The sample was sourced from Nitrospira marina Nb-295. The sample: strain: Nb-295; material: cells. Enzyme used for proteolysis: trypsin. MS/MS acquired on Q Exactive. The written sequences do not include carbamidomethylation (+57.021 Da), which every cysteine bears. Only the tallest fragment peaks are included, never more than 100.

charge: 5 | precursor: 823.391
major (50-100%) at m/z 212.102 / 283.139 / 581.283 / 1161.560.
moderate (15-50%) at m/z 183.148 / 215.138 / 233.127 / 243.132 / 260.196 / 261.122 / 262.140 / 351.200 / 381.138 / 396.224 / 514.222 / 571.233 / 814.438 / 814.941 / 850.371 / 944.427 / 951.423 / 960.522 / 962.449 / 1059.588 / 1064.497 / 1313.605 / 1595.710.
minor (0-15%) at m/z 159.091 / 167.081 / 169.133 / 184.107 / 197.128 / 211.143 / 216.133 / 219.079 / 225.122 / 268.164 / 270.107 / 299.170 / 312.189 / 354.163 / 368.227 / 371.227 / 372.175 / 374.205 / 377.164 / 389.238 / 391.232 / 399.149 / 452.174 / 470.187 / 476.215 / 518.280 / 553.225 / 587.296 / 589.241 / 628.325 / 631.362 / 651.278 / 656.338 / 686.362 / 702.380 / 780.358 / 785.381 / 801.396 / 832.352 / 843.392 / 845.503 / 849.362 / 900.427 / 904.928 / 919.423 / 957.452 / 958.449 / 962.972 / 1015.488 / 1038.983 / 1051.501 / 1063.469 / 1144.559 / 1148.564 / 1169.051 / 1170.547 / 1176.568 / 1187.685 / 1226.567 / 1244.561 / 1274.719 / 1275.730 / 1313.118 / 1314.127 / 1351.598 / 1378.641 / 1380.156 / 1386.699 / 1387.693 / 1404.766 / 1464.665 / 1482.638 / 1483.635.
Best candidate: GPECTPYLPNAIM(ox)TTNPYVRPDDYGIPITAQHHDDK
P(correct): 80%
Measured neutral mass: 4111.919 Da
Labelled peaks: {"y2+": 262.140, "int(GIP)": 268.164, "int(PNA)": 283.139, "int(NAI)": 299.170, "int(PIT)": 312.189, "int(PYL)": 374.205, "y3+": 377.164, "int(LPNA)": 396.224, "y8++": 476.215, "y4+": 514.222, "y10++": 581.283, "y5+": 651.278, "int(PYLPNA)": 656.338, "y7-H2O+": 832.352, "y7+": 850.371, "y8+": 951.423, "y18++": 1038.983, "y9+": 1064.497, "y10+": 1161.560, "y20++": 1169.051, "b12+": 1313.605}